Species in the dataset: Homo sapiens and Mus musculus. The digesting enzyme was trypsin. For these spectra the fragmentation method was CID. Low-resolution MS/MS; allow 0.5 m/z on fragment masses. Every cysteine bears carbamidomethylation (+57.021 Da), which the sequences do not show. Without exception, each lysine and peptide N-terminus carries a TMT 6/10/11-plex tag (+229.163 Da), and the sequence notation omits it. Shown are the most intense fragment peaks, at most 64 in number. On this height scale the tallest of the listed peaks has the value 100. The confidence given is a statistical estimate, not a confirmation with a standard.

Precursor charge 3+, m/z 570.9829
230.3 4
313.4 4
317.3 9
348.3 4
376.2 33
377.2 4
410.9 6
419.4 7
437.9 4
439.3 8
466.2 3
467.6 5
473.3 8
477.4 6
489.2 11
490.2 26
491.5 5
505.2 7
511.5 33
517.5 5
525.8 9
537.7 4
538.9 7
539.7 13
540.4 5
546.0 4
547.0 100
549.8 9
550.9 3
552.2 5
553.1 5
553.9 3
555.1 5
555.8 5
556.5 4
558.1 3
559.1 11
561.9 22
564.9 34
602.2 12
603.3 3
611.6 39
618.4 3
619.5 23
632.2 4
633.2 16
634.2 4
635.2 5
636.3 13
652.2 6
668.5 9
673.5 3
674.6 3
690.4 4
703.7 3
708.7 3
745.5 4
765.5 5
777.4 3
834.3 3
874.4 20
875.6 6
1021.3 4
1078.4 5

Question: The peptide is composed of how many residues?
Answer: Length: 11 residues.

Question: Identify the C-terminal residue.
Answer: The residue is lysine (K).

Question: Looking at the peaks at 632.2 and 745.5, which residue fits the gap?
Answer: The gap amounts to 113.3; the matching residue is leucine or isoleucine (L/I) at residue mass 113.1.

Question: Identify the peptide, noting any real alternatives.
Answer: DISSLEFAENK
Match confidence: 99%

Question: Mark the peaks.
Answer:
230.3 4 unknown
313.4 4 unknown
317.3 9 a1
348.3 4 unknown
376.2 33 y1
377.2 4 y1 M+1
410.9 6 unknown
419.4 7 y5^2
437.9 4 unknown
439.3 8 unknown
466.2 3 unknown
467.6 5 unknown
473.3 8 y2-NH3
477.4 6 unknown
489.2 11 unknown
490.2 26 y2
491.5 5 unknown
505.2 7 unknown
511.5 33 b7^2
517.5 5 unknown
525.8 9 unknown
537.7 4 unknown
538.9 7 unknown
539.7 13 unknown
540.4 5 y7^2
546.0 4 unknown
547.0 100 b8^2
549.8 9 unknown
550.9 3 unknown
552.2 5 unknown
553.1 5 unknown
553.9 3 unknown
555.1 5 unknown
555.8 5 unknown
556.5 4 unknown
558.1 3 unknown
559.1 11 unknown
561.9 22 unknown
564.9 34 parent-H2O^3
602.2 12 y3-NH3 or b9-H2O^2
603.3 3 unknown
611.6 39 b9^2
618.4 3 unknown
619.5 23 y3
632.2 4 b4
633.2 16 unknown
634.2 4 unknown
635.2 5 unknown
636.3 13 unknown
652.2 6 unknown
668.5 9 b10^2
673.5 3 unknown
674.6 3 unknown
690.4 4 y4
703.7 3 unknown
708.7 3 unknown
745.5 4 b5
765.5 5 unknown
777.4 3 unknown
834.3 3 unknown
874.4 20 b6
875.6 6 b6 M+1
1021.3 4 unknown
1078.4 5 unknown

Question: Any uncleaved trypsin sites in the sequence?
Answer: The peptide contains none.

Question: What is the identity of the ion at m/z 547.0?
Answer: The ion observed at m/z 547.0 is b8^2. It represents the first 8 residues (DISSLEFA), charge 2+.